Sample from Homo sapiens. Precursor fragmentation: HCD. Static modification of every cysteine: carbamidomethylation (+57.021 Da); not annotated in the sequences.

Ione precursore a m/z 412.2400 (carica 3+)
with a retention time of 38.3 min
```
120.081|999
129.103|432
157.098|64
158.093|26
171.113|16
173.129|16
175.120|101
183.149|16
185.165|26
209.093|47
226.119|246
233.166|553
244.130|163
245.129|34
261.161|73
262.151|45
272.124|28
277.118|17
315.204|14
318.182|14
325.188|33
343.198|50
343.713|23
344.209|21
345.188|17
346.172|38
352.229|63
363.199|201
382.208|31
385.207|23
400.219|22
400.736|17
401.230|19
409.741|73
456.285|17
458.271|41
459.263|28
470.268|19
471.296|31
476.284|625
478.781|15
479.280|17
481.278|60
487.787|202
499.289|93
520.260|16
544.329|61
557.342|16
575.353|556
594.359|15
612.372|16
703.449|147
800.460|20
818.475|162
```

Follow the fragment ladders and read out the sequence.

For precursor m/z 412.2400 and charge 3+: neutral mass 1233.698 Da.

The y series goes from the C-terminus, and its starting value is water plus a proton (19.018):
y1 175.120: +156.102 = R
y2 262.151: +87.031 = S
y3 363.199: +101.048 = T
y4 476.284: +113.085 = L/I
y5 575.353: +99.069 = V
y6 703.449: +128.096 = K
y7 818.475: +115.026 = D
Last y ion to whole peptide (MH+): 416.23 = an unread stretch

b ions read from the N-terminal end; the starting point is a proton (1.007):
b2 261.161: +260.154 = a gap consistent with F + L/I
b3 318.182: +57.021 = G

Between the cleavages of b 318.182 and y 818.475, by the precursor mass: 99.06 = V

Together the steps give [260.154]GVDKVLTSR, with each open stretch written as its mass. I and L are not distinguished.

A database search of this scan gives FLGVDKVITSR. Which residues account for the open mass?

Gap 260.154 -> FL (260.152)
Its calculated mass is 1233.708 Da, and the precursor gives 1233.698.

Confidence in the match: good
Peaks accounted for:
120.081: F immonium
476.284: y4
575.353: y5
233.166: a2
129.103: internal GV-CO
487.787: y9²⁺
363.199: y3
244.130: internal DK
818.475: y7
703.449: y6
175.120: y1
409.741: y7²⁺
261.161: b2
157.098: internal GV
352.229: y6²⁺
544.329: y10²⁺
343.198: internal VDK
262.151: y2
458.271: y4-H2O
346.172: y3-NH3
272.124: internal GVD
158.093: y1-NH3
343.713: y6-NH3²⁺
385.207: internal LGVD
400.219: internal GVDK
800.460: y7-H2O
401.230: y7-NH3²⁺
400.736: y7-H2O²⁺
456.285: internal DKVI
479.280: b9-NH3²⁺ iso1
345.188: y3-H2O
171.113: internal LG
557.342: y5-H2O
478.781: b9-NH3²⁺
318.182: b3